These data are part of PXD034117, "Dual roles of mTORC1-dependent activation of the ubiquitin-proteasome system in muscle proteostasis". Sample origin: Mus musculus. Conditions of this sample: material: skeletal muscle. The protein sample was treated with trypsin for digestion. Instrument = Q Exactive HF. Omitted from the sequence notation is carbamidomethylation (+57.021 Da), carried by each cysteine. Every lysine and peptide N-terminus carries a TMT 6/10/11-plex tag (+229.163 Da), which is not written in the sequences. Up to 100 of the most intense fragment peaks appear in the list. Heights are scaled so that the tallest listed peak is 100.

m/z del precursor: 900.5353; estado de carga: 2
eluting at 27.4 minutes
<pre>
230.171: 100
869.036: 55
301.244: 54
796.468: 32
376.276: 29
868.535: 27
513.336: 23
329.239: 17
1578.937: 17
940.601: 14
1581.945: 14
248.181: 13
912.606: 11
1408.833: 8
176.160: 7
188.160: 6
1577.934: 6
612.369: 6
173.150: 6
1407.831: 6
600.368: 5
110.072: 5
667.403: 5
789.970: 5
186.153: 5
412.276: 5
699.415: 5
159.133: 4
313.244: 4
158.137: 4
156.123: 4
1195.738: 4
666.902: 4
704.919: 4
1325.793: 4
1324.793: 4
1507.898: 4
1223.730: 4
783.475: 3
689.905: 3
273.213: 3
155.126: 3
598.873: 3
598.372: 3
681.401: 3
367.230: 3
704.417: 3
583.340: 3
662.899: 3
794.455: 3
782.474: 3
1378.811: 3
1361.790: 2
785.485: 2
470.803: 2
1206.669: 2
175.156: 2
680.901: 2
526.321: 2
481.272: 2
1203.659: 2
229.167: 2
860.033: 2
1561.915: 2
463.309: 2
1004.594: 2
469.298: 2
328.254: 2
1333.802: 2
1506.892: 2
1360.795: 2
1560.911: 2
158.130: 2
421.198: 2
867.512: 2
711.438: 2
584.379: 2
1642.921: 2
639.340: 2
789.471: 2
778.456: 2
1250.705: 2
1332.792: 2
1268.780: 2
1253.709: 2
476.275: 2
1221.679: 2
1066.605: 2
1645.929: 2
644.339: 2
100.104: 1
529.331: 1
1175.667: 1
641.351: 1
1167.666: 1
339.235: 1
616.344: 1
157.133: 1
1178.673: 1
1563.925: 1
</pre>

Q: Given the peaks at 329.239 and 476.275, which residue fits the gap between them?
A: The gap comes to 147.036. The residue that fits is methionine (M) with oxidation, residue mass 147.035.

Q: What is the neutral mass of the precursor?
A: 1799.056 Da, which is the difference m/z − 1.00728 multiplied by 2.

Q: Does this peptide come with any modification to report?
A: Yes, it is modified: oxidation on M2.

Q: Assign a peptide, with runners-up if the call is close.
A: {"VM(ox)GGGKPWHK": "99%"}

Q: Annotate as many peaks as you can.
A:
m/z 110.072: H immonium
m/z 230.171: whole tag
m/z 301.244: a1
m/z 329.239: b1
m/z 376.276: y1
m/z 412.276: b2-CH4SO
m/z 421.198: int PWH
m/z 469.298: b3-CH4SO
m/z 476.275: b2
m/z 513.336: y2
m/z 526.321: b4-CH4SO
m/z 529.331: int GGGK
m/z 583.340: b5-CH4SO
m/z 662.899: y8^2
m/z 681.401: y3-H2O
m/z 699.415: y3
m/z 778.456: y4-H2O
m/z 796.468: y4
m/z 868.535: prec-CH4SO^2
m/z 869.036: prec-CH4SO^2 M+1
m/z 940.601: b6-CH4SO
m/z 1004.594: b6
m/z 1223.730: b8-CH4SO
m/z 1324.793: y8
m/z 1325.793: y8 M+1
m/z 1360.795: b9-CH4SO
m/z 1361.790: b9-CH4SO M+1
m/z 1407.831: y9-CH4SO
m/z 1408.833: y9-CH4SO M+1

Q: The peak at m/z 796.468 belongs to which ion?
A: The signal at m/z 796.468 corresponds to y4, namely the last 4 residues (PWHK), charge 1+.

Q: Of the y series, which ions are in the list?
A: y1, y2, y3, y4 and y8.

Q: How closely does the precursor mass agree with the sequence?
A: The m/z should be 900.5315 in theory, so the error is +4.2 ppm.